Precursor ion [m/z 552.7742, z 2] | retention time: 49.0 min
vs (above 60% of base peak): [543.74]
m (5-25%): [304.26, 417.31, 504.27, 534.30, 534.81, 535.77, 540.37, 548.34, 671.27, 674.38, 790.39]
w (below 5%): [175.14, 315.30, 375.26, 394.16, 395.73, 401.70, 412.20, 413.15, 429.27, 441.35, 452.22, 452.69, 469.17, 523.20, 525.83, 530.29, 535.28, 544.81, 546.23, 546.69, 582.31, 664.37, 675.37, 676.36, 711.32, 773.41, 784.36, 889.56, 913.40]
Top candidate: QSVNQMLER
Match probability: 99%
Other candidates: none
PTMs: none | Formula: C44H77N15O16S | Calculated monoisotopic mass: 1103.5393 Da | Error: -5.0 ppm | Explained intensity: 71% | Bond coverage: 7 of 8 | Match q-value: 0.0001 | Neutral mass: 1103.534 Da
Ions assigned: y1 (175.14), y2 (304.26), y6²⁺ (395.73), b4-NH3 (412.20), b4-NH3 isotope (413.15), y3 (417.31), b4 (429.27), b5-NH3 (540.37), prec-H2O²⁺ (543.74), y4 (548.34), b6-NH3 (671.27), y5 (676.36), b7-NH3 (784.36), y6 (790.39), y7 (889.56)

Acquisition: The sample derives from Prymnesium parvum. Sample details: strain: 12B1; material: lyophilized cell pellet; extract: tryptic peptides (urea/SDS lysate). Enzyme used for proteolysis: trypsin. Instrument: Orbitrap Fusion (fragmentation by CID). Fragment tolerance: 0.5 m/z.